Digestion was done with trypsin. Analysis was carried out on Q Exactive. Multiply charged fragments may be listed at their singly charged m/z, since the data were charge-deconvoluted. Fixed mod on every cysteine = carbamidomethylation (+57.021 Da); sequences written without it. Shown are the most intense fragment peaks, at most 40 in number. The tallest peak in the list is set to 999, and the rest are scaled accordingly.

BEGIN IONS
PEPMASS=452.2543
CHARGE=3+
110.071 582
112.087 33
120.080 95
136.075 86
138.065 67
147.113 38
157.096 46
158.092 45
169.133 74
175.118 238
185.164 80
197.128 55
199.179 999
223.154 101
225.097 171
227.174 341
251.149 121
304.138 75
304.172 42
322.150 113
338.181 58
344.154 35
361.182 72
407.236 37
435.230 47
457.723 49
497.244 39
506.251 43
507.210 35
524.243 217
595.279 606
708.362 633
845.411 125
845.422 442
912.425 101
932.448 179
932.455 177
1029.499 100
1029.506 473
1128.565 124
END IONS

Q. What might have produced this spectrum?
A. LIVPSHLAYGER
Posterior probability: 99%
Other contenders: none

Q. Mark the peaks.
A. imm(H) at 110.071, imm(R-NH3) at 112.087, imm(Y) at 136.075, y1-NH3 at 158.092, internal VP-CO at 169.133, y1 at 175.118, internal VP at 197.128, a2 at 199.179, internal HL-CO at 223.154, internal SH at 225.097, b2 at 227.174, internal HL at 251.149, internal PSH-H2O at 304.138, internal PSH at 322.150, internal SHL at 338.181, y3-NH3 at 344.154, y3 at 361.182, internal PSHL at 435.230, y8-H2O++ at 457.723, y9-H2O++ at 506.251, y4 at 524.243, y5 at 595.279, y6 at 708.362, y7 at 845.422, y8 at 932.455, y9 at 1029.506, y10 at 1128.565

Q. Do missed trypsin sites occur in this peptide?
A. Count: 0.

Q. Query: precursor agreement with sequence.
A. The calculated m/z is 452.2541, so the error is +0.4 ppm.